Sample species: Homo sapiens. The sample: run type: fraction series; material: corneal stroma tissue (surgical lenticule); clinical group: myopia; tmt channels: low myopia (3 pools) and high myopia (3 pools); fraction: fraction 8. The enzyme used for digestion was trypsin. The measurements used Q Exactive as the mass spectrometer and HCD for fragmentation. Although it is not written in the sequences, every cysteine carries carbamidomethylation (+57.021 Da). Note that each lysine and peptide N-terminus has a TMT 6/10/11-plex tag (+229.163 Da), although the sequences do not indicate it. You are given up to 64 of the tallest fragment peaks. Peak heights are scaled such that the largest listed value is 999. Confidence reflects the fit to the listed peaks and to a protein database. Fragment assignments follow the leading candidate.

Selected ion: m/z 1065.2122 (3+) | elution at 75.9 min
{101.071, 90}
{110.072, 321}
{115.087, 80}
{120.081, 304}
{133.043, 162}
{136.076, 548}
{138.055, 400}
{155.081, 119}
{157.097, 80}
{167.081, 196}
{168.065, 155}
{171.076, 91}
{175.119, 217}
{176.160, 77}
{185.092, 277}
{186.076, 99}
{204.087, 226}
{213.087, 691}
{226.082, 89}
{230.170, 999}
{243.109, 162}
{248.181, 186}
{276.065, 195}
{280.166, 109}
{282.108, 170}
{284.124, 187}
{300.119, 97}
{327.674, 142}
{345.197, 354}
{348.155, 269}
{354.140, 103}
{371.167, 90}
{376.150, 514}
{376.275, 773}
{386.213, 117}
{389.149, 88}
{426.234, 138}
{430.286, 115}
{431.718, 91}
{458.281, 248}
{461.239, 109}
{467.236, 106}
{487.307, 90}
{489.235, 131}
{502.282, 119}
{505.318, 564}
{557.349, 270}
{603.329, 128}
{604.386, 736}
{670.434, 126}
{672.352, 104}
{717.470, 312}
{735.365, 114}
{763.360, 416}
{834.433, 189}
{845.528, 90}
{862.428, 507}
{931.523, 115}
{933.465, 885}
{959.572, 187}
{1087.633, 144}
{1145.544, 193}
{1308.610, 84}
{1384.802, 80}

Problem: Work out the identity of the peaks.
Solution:
  230.170 tag ion
  933.465 b7
  376.275 y1
  604.386 y3
  505.318 y2
  136.076 imm. Y
  376.150 int PDY
  862.428 b6
  763.360 b5
  717.470 y4
  1145.544 b9
  834.433 a6
  959.572 y6
  284.124 int APD
  282.108 int DPS-H2O
  133.043 imm. C(cam)
  1087.633 y7
  426.234 int PSIQ
  489.235 int PDYI
  603.329 b4
  502.282 b3
  735.365 a5
  300.119 int DPS
  371.167 int QNQ
  101.071 imm. Q
  845.528 y5
  487.307 y2-H2O
  389.149 int LCD
  1308.610 b10
  1384.802 y10

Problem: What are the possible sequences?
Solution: SGQTCVAPDYILCDPSIQNQIVEK
Confidence: confident

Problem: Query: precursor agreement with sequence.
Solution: The error is -1.7 ppm, given a calculated m/z of 1065.2140.

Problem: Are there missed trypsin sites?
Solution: There are none.